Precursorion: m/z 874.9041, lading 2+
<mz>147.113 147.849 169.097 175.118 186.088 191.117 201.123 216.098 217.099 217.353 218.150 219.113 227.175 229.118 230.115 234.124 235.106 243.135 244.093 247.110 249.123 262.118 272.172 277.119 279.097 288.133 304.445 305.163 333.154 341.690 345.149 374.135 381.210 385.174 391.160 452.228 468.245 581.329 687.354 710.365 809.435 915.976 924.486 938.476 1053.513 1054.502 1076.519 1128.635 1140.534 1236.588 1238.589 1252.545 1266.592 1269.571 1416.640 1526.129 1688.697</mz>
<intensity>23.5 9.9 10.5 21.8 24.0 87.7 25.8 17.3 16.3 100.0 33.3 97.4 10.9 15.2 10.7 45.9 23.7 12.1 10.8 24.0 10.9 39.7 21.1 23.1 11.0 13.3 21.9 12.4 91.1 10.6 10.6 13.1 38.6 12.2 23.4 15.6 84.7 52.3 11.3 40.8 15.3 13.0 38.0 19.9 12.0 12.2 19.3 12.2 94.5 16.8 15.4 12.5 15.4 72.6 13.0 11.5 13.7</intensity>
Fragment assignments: y1 = 147.113, y2 = 218.150, y3 = 381.210, y4 = 468.245, y5 = 581.329, y6 = 710.365, y7 = 809.435, y8 = 938.476, y9 = 1053.513, y10 = 1140.534, y11 = 1269.571, y12 = 1416.640, b2 = 219.113, b3 = 333.154, y2-NH3 = 201.123, y11-NH3 = 1252.545, a2 = 191.117, a3 = 305.163, int. AN = 186.088, int. EV = 229.118, int. NF-CO = 234.124, int. YA = 235.106, int. EL = 243.135, int. FE-CO = 249.123, int. NF = 262.118, int. FE = 277.119, int. NFE = 391.160
First choice: FANFESDEVELSYAK - confident
Modified residues: none
Chemical formula: C79H113N17O28
Calculated monoisotopic mass: 1747.7941 Da
Precursor mass error: -0.3 ppm
Protein: Heterogeneous nuclear ribonucleoprotein U (HNRNPU, Q00839)
Protein positions: 409-423
Organism: Homo sapiens
Precursor neutral mass: 1747.794 Da
Termini: one end was not made by the enzyme
Order not shown by the fragments: F1-A2

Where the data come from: Source species: Homo sapiens. Sample details: material: cells; extract: streptavidin pull-down of biotinylated proteins. Enzyme: trypsin. The measurements were made on Q Exactive HF. Processing: isotope clusters collapsed and converted to charge 1; other peaks left as measured.